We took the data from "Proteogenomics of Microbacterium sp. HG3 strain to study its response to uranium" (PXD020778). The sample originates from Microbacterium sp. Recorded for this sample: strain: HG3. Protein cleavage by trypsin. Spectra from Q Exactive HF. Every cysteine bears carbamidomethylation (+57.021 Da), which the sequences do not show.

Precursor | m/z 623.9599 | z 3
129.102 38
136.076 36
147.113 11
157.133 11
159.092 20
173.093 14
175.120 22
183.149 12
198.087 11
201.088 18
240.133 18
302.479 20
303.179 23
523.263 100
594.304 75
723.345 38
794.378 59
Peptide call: GSLSETAADMLAEAGYAGR
Estimated probability: 0.90
Mods: none
Molecular formula: C77H124N22O30S
Share of listed intensity explained: 77%
Source protein: ATP phosphoribosyltransferase (hisG, A0AAJ5VED9)
Location: 10-28
Precursor neutral mass: 1868.858 Da
Order not fixed by the main ion series: G1-L11, G15-Y16, A17-G18
Labelled peaks: y1 = 175.120; y3 = 303.179; y5 = 523.263; y6 = 594.304; y7 = 723.345; y8 = 794.378; b3-H2O = 240.133; internal TA = 173.093; internal AE = 201.088; immonium Y = 136.076